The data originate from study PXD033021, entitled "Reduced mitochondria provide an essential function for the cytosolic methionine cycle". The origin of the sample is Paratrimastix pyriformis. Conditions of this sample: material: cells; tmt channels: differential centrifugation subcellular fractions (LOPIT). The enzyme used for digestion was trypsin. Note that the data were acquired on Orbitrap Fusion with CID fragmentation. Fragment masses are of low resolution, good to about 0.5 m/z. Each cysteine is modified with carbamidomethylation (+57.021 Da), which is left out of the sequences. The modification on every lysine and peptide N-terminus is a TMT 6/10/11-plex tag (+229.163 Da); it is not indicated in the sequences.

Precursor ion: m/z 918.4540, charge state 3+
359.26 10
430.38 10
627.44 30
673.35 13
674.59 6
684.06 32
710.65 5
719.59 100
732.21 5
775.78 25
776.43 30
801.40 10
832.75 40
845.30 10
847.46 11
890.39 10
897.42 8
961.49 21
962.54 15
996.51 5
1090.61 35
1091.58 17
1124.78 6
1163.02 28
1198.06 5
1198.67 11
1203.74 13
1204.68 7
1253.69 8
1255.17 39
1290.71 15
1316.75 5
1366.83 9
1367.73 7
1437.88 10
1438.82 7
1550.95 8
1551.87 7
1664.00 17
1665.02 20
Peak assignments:
* 359.26 = y3
* 430.38 = y4
* 673.35 = y6
* 801.40 = y7
* 961.49 = y8
* 1090.61 = y9
* 1203.74 = y10
* 1316.75 = y11
* 996.51 = b7
* 1124.78 = b8
* 1253.69 = b9
* 627.44 = b9^2+
* 1366.83 = b10
* 684.06 = b10^2+
* 1437.88 = b11
* 719.59 = b11^2+
* 1550.95 = b12
* 1664.00 = b13
* 832.75 = b13^2+
* 1163.02 = b18^2+
* 1198.06 = b19^2+
* 710.65 = b11-18^2+
* 962.54 = y8 M+1
* 1091.58 = y9 M+1
* 1204.68 = y10 M+1
* 1367.73 = b10 M+1
* 1438.82 = b11 M+1
* 1551.87 = b12 M+1
* 1665.02 = b13 M+1
Peptide call: VFSCDSAQEIALIECQNEAIAR (confidence 0.99)
Modifications: only the fixed ones; Calculated mass: 2752.3363 Da; Error: +1.4 ppm; Bonds covered: 12 of 21; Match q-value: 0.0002; Protein match: Hydrogenase-like Nar1 protein (PAPYR_8084, A0ABQ8UGR6); Protein positions: 125-146